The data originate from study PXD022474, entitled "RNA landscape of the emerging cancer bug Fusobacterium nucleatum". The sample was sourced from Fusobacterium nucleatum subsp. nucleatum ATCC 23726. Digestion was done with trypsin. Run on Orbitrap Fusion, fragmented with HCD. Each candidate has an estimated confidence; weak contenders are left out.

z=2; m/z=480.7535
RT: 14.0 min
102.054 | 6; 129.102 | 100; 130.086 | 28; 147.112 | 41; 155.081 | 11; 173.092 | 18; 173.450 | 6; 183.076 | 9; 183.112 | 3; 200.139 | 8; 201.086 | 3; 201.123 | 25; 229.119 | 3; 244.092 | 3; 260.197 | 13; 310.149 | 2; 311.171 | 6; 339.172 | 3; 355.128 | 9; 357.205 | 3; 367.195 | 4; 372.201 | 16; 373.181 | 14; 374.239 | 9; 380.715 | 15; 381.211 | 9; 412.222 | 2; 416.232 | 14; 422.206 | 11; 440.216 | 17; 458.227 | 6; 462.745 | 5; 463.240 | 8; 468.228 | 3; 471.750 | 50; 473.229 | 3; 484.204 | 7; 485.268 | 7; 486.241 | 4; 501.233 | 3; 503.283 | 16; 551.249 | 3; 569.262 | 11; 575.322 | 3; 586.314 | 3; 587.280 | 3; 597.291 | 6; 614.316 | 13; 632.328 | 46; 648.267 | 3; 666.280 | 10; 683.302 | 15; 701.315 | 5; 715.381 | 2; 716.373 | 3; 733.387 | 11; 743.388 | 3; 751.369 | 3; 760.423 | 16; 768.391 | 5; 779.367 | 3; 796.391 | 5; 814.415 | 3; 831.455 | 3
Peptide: EAKEENLK, probability 0.99
PTMs: none
Calculated mass: 959.4924 Da
Error: +0.1 ppm
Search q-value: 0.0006
Organism: Fusobacterium nucleatum
Precursor neutral mass: 959.492 Da
Assignments: 147.112: y1 +K, 260.197: y2 +L, 374.239: y3 +N, 503.283: y4 +E, 632.328: y5 +E, 760.423: y6 +K, 380.715: y6++, 831.455: y7 +A, 416.232: y7++, 201.086: b2 +EA, 458.227: b4 +KE, 701.315: b6 +EN, 129.102: y1-H2O, 130.086: y1-NH3, 485.268: y4-H2O, 614.316: y5-H2O, 743.388: y6-NH3, 372.201: y6-NH3++, 183.076: b2-H2O, 311.171: b3-H2O, 440.216: b4-H2O, 569.262: b5-H2O, 683.302: b6-H2O, 796.391: b7-H2O, 102.054: a1, 173.092: a2, 471.750: p-H2O++, 200.139: internal AK, 244.092: internal EN, 501.233: internal KEEN